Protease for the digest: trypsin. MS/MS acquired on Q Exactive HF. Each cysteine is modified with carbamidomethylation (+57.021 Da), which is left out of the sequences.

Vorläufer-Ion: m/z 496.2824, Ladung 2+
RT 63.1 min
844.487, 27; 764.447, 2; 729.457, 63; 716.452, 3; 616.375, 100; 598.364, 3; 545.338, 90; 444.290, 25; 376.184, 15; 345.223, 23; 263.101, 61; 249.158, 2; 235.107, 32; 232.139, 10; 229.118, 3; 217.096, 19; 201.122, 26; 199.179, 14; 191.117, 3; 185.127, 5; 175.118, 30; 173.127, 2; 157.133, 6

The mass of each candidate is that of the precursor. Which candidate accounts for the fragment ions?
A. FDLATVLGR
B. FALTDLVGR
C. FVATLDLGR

Chosen: A (FDLATVLGR). How many b and y ions does each candidate match? 10 for A, 4 for B and 4 for C.

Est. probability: 0.99
What each peak is: 175.12: y1 +R; 232.14: y2 +G; 345.22: y3 +L; 444.29: y4 +V; 545.34: y5 +T; 616.38: y6 +A; 729.46: y7 +L; 844.49: y8 +D; 263.10: b2 +FD; 376.18: b3 +L; 598.36: y6-H2O; 235.11: a2; 157.13: internal-LA-CO; 173.13: internal-TV-CO; 185.13: internal-LA; 201.12: internal-TV; 229.12: internal-DL